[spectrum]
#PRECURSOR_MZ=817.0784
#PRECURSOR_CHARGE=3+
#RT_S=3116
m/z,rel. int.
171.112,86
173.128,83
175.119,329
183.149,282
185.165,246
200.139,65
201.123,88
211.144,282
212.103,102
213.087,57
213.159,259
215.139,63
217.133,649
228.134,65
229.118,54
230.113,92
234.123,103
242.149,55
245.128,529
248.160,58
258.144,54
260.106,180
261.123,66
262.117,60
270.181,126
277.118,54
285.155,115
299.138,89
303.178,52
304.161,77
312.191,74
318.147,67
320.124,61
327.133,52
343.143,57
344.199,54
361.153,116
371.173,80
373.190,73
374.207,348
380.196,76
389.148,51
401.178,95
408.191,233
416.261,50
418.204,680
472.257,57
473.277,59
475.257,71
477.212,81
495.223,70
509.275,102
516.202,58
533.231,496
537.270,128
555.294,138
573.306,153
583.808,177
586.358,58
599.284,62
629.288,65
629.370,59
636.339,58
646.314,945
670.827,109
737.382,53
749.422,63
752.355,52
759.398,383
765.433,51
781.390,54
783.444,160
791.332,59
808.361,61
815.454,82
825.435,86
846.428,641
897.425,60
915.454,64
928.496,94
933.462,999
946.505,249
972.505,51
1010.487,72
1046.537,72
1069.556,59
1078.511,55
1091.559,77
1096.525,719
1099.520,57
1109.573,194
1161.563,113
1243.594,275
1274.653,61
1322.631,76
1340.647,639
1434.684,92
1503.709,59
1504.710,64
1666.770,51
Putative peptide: VLMQTPIYYPFYSSILDNER (confident, 99%)
Modified residues: none
Molecular formula: C114H169N25O33S
Monoisotopic mass: 2448.2035 Da
Precursor error: +4.0 ppm
Intensity explained: 80%
Backbone bonds with an ion: 17 of 19
Protein match: cysteine-S-conjugate beta-lyase (Cthe_2800, A3DJ70)
Residues: 114-133
Protein's organism: Acetivibrio thermocellus
Measured neutral mass: 2448.213 Da
Assignments: 933.462: y8; 646.314: y5; 1096.525: y9; 418.204: y3; 217.133: internal PF-CO; 846.428: y7; 1340.647: y11; 245.128: internal PF; 533.231: y4; 759.398: y6; 374.207: internal PIY; 175.119: y1; 183.149: internal PI-CO; 211.144: internal PI; 1243.594: y10; 213.159: b2; 946.505: b8; 185.165: a2; 408.191: internal YPF; 1109.573: b9; 260.106: internal MQ; 783.444: b7; 573.306: b5; 555.294: b5-H2O; 537.270: internal PIYY; 361.153: internal MQT; 670.827: y11^2; 212.103: internal QT-H2O; 401.178: y3-NH3; 928.496: b8-H2O; 230.113: internal QT; 299.138: internal YY-CO; 201.123: internal SI; 173.128: internal SI-CO; 304.161: y2; 1091.559: b9-H2O; 1322.631: y11-H2O; 312.191: internal TPI; 373.190: internal LMQ; 475.257: internal TPIY; 495.223: internal PFYS; 261.123: internal YP; 629.288: y5-NH3; 1504.710: y12 isotope; 915.454: y8-H2O; 1503.709: y12; 516.202: y4-NH3; 343.143: internal MQT-H2O; 472.257: b4; 1078.511: y9-H2O; 781.390: internal PIYYPF; 229.118: internal LD; 344.199: b3; 752.355: y12^2; 327.133: internal YY; 1666.770: y13; 765.433: b7-H2O

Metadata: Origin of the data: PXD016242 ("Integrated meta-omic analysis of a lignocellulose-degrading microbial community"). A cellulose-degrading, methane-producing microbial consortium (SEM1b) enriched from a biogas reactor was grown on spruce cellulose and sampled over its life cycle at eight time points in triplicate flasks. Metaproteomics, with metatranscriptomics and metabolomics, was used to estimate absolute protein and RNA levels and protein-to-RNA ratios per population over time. The sample: organism: SEM1b microbial consortium (Ruminiclostridium thermocellum, Coprothermobacter proteolyticus, Methanothermobacter thermautotrophicus and others); material: cells from culture; medium: spruce cellulose medium; time: 18 h. Enzymatic digestion was performed using trypsin. How were the spectra acquired? On Q Exactive, using HCD.